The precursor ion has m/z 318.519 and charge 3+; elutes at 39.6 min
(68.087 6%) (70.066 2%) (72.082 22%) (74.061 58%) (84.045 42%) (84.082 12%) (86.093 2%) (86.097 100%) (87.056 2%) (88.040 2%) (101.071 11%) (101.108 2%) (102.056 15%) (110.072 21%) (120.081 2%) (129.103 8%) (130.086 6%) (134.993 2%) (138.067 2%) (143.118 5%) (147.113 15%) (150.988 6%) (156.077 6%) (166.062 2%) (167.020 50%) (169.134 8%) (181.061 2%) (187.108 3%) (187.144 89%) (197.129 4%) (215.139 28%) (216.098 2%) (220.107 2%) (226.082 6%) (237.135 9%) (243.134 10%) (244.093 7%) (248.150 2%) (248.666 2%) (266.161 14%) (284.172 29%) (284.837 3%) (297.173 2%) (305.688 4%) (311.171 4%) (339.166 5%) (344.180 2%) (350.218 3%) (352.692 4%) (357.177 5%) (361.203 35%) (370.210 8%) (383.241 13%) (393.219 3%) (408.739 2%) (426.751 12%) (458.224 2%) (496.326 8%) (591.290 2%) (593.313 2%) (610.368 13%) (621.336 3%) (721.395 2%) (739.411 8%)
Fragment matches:
y1 +K: 147.113
y1²⁺: 74.061
y2 +H: 284.172
y3 +V: 383.241
y4 +L: 496.326
y4²⁺: 248.666
y5 +N: 610.368
y5²⁺: 305.688
y6 +E: 739.411
y6²⁺: 370.210
y7²⁺ +L: 426.751
y7³⁺: 284.837
b2 +TL: 215.139
b3 +E: 344.180
b4 +N: 458.224
y1-H2O: 129.103
y1-NH3: 130.086
y2-H2O: 266.161
y5-NH3²⁺: 297.173
y6-H2O: 721.395
y6-H2O²⁺: 361.203
b2-H2O: 197.129
a2: 187.144
internal-EN-CO: 216.098
internal-EN-H2O: 226.082
internal-VH: 237.135
internal-LE: 243.134
internal-EN: 244.093
internal-LEN-H2O: 339.166
internal-LVH: 350.218
internal-LEN: 357.177
immonium V: 72.082
immonium E-H2O: 84.045
immonium K-NH3: 84.082
immonium L/I: 86.097
immonium N: 87.056
immonium K: 101.108
immonium E: 102.056
immonium H: 110.072
Possible sequences:
* TLENLVHK, 99%
Elemental formula: C42H72N12O13
Calculated mass: 952.5342 Da
Backbone bonds with an ion: 7 of 7
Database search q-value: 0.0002
Source protein: Histidine kinase/HSP90-like ATPase domain-containing protein (WBGene00106324, A0A8R1UBC7)
Species: Pristionchus pacificus
Observed mass: 952.535 Da
Order not fixed by the main ion series: none

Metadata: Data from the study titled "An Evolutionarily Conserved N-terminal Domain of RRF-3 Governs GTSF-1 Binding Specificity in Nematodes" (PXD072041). The study covers Caenorhabditis briggsae and Pristionchus pacificus. Sample conditions: material: whole animals (gravid adults); genotype: wild type; treatment: IgG control (rabbit IgG); time: adult; extract: immunoprecipitation. Protease used: trypsin. Peptides were fragmented with HCD and the spectra were recorded on Q Exactive Plus.